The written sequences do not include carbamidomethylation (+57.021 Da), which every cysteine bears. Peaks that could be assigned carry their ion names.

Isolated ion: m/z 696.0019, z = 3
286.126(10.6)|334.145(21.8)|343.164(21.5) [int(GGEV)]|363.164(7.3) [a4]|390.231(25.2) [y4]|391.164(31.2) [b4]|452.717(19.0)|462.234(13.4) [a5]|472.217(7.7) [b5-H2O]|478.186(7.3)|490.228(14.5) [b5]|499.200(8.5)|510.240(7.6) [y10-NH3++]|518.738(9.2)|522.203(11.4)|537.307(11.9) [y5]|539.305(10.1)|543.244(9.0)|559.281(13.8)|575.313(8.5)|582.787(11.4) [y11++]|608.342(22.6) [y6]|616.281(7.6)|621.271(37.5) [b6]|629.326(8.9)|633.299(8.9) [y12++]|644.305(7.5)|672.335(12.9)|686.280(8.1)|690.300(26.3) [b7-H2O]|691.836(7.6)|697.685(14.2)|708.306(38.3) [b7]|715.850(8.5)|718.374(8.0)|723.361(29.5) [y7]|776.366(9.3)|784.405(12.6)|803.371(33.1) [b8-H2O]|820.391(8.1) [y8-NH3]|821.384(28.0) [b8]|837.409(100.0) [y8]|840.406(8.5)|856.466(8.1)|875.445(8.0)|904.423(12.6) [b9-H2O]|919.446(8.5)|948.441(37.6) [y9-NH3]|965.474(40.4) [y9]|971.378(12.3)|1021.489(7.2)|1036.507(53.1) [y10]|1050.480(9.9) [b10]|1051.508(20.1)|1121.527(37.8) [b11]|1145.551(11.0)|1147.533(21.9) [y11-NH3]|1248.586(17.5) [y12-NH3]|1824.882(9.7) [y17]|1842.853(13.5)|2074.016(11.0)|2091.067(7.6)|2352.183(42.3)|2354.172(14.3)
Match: FGGEVMSLTQAQNDAFGVSK - 0.99
Modified residues: none; Bonds covered: 14 of 19; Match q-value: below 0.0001; Protein match: TonB-linked outer membrane protein, SusC/RagA family (SAMN05444388_10228, A0A1M5IBV6); Organism: Flavobacterium johnsoniae; Neutral mass: 2084.984 Da; Residues the ladder does not order: F1-G3, G17-K20

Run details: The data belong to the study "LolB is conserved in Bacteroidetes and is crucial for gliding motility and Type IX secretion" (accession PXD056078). Species: Flavobacterium johnsoniae. Cleaved with trypsin. Run on timsTOF Pro.